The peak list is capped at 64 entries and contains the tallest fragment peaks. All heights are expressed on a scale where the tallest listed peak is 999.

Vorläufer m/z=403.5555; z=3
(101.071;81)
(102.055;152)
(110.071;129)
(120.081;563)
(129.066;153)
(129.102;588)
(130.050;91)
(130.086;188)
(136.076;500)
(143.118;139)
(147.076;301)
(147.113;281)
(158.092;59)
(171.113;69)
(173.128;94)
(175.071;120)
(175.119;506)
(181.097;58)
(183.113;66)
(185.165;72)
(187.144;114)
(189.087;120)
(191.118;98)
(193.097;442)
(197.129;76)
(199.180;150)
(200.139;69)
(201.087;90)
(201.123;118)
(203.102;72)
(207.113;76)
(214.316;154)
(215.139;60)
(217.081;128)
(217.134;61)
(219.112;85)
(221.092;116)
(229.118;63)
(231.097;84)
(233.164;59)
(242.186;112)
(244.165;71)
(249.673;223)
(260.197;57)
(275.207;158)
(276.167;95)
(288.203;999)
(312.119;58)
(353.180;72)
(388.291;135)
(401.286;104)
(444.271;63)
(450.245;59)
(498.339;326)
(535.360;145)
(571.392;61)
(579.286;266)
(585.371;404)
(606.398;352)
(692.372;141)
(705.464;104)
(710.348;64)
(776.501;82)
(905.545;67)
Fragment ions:
ion	m/z
y1	147.113
y2	275.207
y3	388.291
y4	535.360
y5	606.398
y6	705.464
y7	776.501
y8	905.545
b2	175.071
y1-H2O	129.102
y1-NH3	130.086
y8-H2O++	444.271
a2	147.076
imm(E)	102.055
imm(F)	120.081
Peptide call: SSEEAVAFLKK 99%
Mods: none | Molecular formula: C54H89N13O18 | Calculated mass: 1207.6449 Da | Mass error: -0.2 ppm | Explained intensity: 31% | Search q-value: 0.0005 | Neutral mass: 1207.645 Da | Order not shown by the fragments: none

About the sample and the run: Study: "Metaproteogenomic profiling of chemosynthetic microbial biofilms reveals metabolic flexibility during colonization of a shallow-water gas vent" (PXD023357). Metaproteogenomic study of filamentous chemosynthetic microbial biofilms at a shallow-water CO2/H2S gas vent, comparing a young biofilm (grown 4 days on glass slides) with an established filament community on rocks. One sample of each stage was analysed by label-free metaproteomics, with metagenomes used for protein identification. Experimental condition: organism: microbial mat metagenome (Epsilon- and Gammaproteobacteria); material: filamentous microbial biofilm; setting: shallow-water marine gas vent, about 3 m depth; extract: total protein, Laemmli buffer and urea, in-gel trypsin digest; method: label-free nanoLC-MS/MS, C18, Q Exactive HF, data-dependent acquisition. Proteins were digested with trypsin.